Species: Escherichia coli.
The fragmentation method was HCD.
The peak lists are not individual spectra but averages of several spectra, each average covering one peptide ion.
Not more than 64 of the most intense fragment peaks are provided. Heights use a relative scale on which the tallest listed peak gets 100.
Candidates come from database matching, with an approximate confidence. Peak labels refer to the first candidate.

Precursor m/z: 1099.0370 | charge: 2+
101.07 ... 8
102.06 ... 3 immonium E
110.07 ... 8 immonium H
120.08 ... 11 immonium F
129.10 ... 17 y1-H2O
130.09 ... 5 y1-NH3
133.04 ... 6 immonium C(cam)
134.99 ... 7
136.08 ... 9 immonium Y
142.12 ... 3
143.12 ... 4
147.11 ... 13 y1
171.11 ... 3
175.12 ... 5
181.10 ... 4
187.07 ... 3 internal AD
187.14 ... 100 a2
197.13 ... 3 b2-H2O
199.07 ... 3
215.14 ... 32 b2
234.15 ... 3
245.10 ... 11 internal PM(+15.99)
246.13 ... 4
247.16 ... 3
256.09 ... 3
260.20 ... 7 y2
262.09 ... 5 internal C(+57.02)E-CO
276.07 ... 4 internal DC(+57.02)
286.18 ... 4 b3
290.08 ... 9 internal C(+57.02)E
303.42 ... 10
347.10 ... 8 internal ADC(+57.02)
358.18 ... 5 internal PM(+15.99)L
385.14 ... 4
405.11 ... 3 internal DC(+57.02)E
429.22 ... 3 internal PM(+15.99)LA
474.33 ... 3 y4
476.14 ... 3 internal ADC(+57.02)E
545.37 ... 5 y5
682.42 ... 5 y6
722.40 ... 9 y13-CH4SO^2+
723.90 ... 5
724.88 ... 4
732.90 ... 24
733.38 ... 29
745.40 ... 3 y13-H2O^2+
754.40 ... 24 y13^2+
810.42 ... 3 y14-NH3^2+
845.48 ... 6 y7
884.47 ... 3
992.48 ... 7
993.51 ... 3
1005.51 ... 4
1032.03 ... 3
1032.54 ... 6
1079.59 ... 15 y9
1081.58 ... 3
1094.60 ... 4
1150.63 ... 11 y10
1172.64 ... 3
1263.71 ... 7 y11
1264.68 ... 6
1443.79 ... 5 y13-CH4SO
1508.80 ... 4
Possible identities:
#1 TLADC(+57.02)EPM(+15.99)LASFYHATLLK, probability 0.98
Formula: C98H153N23O30S2; Explained intensity: 68%; Protein match: Serine acetyltransferase (cysE, P0A9D4); Species: Escherichia coli; Residues the ladder does not order: T1-L2, D4-E6, P7-M8, S11-F12, T16-L17